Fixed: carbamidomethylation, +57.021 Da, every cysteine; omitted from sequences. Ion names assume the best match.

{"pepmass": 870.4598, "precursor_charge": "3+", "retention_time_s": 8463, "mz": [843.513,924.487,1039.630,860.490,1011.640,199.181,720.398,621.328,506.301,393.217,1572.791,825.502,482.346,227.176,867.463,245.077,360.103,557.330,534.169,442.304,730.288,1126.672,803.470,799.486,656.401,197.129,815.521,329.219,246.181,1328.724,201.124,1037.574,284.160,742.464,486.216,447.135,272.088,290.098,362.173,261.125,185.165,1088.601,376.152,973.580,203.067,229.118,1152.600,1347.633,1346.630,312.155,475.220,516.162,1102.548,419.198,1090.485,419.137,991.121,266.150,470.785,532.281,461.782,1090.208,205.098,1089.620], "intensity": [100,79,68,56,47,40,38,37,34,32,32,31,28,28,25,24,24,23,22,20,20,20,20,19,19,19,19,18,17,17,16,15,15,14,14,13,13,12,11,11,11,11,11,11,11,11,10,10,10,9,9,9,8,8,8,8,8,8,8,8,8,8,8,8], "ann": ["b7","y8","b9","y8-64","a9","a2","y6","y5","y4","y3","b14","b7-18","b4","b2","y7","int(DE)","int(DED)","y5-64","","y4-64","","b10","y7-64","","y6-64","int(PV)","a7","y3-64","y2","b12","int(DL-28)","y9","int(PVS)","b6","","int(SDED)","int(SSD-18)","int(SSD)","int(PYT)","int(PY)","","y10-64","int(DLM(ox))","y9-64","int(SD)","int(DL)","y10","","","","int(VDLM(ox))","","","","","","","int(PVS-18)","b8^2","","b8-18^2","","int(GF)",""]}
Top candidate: IIVRPYTPVSSDEDLGFVDLM(ox)VK, almost certain, 99%
Modified residues: oxidation on M21
Chemical formula: C118H189N27O37S
Cleavages seen: 17 of 22
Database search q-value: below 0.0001
Protein's organism: Caenorhabditis elegans
Measured neutral mass: 2608.358 Da

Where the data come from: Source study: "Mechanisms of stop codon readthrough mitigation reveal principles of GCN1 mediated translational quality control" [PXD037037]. Organisms in this study: Caenorhabditis elegans and Homo sapiens. Peptides were generated by digestion with trypsin. MS2 spectra: HCD, acquired on Q Exactive HF.